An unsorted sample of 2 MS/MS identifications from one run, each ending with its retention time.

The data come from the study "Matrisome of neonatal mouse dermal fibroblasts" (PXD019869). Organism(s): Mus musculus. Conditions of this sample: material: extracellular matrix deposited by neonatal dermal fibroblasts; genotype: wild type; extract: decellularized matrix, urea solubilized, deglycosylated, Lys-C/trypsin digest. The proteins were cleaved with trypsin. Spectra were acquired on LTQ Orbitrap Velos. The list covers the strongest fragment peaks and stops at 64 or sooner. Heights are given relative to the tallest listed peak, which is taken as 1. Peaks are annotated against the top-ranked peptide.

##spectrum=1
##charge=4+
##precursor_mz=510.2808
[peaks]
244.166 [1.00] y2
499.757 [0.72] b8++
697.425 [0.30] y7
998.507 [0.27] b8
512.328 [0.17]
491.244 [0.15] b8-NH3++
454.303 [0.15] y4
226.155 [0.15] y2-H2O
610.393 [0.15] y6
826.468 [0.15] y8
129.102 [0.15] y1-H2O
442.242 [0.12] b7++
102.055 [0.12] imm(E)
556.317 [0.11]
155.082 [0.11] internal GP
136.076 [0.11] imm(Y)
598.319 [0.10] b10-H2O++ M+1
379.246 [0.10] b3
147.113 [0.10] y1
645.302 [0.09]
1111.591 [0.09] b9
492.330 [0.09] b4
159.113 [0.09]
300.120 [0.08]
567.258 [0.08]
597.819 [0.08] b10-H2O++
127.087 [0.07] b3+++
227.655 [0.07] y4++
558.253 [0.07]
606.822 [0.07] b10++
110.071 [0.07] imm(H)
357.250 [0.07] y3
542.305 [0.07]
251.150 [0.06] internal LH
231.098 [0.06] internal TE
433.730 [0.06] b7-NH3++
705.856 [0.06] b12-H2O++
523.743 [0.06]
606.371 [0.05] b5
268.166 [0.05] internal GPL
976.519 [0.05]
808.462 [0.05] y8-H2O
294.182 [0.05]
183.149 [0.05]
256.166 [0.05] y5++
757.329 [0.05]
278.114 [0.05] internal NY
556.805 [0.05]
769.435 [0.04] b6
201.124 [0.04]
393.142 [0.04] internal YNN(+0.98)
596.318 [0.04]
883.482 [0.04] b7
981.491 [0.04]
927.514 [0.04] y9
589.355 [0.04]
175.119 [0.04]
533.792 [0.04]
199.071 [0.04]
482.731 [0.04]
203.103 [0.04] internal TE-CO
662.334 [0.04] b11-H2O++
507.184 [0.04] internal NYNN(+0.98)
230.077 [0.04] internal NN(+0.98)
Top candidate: KLHINYNN(+0.98)LTESVGPLPK
P(correct): 98%
RT (min): 63.4

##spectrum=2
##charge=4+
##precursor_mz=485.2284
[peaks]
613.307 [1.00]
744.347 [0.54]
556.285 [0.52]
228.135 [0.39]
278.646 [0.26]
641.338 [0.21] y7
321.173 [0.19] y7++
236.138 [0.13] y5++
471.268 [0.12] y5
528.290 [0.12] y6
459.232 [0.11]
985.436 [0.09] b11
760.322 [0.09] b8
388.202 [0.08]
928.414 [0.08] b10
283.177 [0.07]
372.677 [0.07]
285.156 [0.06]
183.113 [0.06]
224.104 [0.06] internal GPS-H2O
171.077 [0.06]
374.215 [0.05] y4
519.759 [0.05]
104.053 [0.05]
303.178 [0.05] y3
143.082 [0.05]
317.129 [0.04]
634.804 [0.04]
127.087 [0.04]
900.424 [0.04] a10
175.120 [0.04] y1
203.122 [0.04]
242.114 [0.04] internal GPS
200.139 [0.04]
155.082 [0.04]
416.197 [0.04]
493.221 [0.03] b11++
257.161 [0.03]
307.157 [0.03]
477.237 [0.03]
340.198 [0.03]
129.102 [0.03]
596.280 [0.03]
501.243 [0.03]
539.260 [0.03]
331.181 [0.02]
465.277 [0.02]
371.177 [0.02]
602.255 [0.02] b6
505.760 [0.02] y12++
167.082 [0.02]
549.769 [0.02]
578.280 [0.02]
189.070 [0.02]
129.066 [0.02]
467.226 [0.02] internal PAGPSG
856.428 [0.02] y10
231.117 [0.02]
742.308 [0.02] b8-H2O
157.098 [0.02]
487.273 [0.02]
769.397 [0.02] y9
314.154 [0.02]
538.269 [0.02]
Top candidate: SGDRGETGPAGPSGAP(+15.99)GPAGAR
P(correct): 90%
RT (min): 13.8